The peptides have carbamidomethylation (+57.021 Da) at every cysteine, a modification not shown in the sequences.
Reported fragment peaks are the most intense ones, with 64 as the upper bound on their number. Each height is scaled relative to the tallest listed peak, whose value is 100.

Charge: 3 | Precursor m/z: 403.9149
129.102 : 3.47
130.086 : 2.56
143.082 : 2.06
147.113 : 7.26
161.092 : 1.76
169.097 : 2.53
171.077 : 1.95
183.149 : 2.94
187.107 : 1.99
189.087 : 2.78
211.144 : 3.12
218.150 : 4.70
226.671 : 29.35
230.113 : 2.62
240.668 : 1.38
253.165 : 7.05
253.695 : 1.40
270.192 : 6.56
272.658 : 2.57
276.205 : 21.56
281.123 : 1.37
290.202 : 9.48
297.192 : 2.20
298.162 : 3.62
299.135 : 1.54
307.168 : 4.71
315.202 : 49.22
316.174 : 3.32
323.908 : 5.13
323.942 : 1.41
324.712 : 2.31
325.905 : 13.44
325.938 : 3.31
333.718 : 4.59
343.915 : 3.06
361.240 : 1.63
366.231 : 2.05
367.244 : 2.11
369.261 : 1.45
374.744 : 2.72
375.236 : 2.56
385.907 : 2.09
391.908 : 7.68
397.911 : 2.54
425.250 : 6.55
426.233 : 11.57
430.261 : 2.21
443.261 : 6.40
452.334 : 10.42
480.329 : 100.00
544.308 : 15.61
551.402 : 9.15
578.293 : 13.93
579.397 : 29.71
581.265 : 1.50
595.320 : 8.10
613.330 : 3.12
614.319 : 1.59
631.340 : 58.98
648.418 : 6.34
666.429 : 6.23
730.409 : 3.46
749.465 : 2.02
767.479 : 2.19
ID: LRPLVSTQPAK
How sure: near certain
Other candidates: none in contention
Theoretical neutral mass: 1208.7241 Da | Precursor neutral mass: 1208.723 Da | Order taken from the database: L1-R2
Fragment assignments: 147.113 = y1+; 218.150 = y2+; 315.202 = y3+; 443.261 = y4+; 544.308 = y5+; 272.658 = y5++; 631.340 = y6+; 316.174 = y6++; 730.409 = y7+; 270.192 = b2+; 367.244 = b3+; 480.329 = b4+; 240.668 = b4++; 579.397 = b5+; 290.202 = b5++; 666.429 = b6+; 333.718 = b6++; 767.479 = b7+; 129.102 = y1-H2O+; 130.086 = y1-NH3+; 297.192 = y3-H2O+; 425.250 = y4-H2O+; 426.233 = y4-NH3+; 613.330 = y6-H2O+; 614.319 = y6-NH3+; 307.168 = y6-H2O++; 253.165 = b2-NH3+; 648.418 = b6-H2O+; 324.712 = b6-H2O++; 749.465 = b7-H2O+; 375.236 = b7-H2O++; 452.334 = a4+; 551.402 = a5+; 397.911 = parent-H2O+++; 161.092 = int ST-CO; 169.097 = int PA; 171.077 = int ST-H2O; 183.149 = int PL-CO; 187.107 = int VS; 189.087 = int ST; 211.144 = int PL; 230.113 = int TQ

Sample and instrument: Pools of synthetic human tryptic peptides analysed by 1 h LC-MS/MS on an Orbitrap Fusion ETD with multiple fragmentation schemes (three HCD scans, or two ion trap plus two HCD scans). Experimental condition: run type: standard. Tandem mass spectra were obtained by HCD. Sample: chemically synthesised peptides.